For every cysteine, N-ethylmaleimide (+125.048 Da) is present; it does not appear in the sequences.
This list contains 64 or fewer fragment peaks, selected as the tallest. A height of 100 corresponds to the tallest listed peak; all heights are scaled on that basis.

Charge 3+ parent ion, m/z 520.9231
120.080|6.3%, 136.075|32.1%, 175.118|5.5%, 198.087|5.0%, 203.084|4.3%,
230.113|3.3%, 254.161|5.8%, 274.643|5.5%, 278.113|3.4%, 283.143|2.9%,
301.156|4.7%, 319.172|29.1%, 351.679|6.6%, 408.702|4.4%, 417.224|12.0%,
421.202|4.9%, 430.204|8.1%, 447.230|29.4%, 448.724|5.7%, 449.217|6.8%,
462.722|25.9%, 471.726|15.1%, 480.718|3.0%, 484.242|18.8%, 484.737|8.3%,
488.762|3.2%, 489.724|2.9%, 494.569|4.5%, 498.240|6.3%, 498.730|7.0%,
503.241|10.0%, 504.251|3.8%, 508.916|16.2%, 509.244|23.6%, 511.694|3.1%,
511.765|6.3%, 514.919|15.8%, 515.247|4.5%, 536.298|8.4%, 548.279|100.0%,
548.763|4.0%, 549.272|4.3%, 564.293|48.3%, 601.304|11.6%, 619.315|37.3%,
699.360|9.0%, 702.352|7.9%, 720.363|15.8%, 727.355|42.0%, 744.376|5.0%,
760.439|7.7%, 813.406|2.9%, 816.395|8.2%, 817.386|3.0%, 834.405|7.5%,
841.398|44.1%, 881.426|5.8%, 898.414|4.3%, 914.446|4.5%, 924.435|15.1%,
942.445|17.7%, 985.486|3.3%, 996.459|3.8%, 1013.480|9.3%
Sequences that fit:
* RPYFYNTATQGSR (prob. 0.99)
Modifications: none; Calculated monoisotopic mass: 1559.7481 Da; Precursor error: -0.4 ppm; Bonds covered: 10 of 12; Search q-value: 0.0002; Order taken from the database: R1-P2, G11-S12
Peak identities: {"175.118": "y1", "319.172": "y3", "447.230": "y4", "548.279": "y5", "274.643": "y5(2+)", "619.315": "y6", "720.363": "y7", "834.405": "y8", "254.161": "b2", "417.224": "b3", "564.293": "b4", "727.355": "b5", "841.398": "b6", "421.202": "b6(2+)", "942.445": "b7", "471.726": "b7(2+)", "1013.480": "b8", "430.204": "y4-NH3", "601.304": "y6-H2O", "702.352": "y7-H2O", "351.679": "y7-H2O(2+)", "816.395": "y8-H2O", "817.386": "y8-NH3", "408.702": "y8-H2O(2+)", "924.435": "b7-H2O", "462.722": "b7-H2O(2+)", "996.459": "b8-NH3", "498.240": "b8-H2O(2+)", "498.730": "b8-NH3(2+)", "548.763": "b9-H2O(2+)", "536.298": "a4", "699.360": "a5", "813.406": "a6", "914.446": "a7", "985.486": "a8", "514.919": "p-H2O(3+)", "515.247": "p-NH3(3+)", "230.113": "int. TQ", "278.113": "int. YN", "120.080": "immonium F", "136.075": "immonium Y"}

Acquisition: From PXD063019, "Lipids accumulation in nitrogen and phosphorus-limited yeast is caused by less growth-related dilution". The study covers Yarrowia lipolytica and Rhodotorula toruloides. The sample: strain: IFO0880; material: cells; method: label-free data-dependent acquisition, Orbitrap Fusion Lumos. Proteins were digested with trypsin. Ions fragmented via HCD.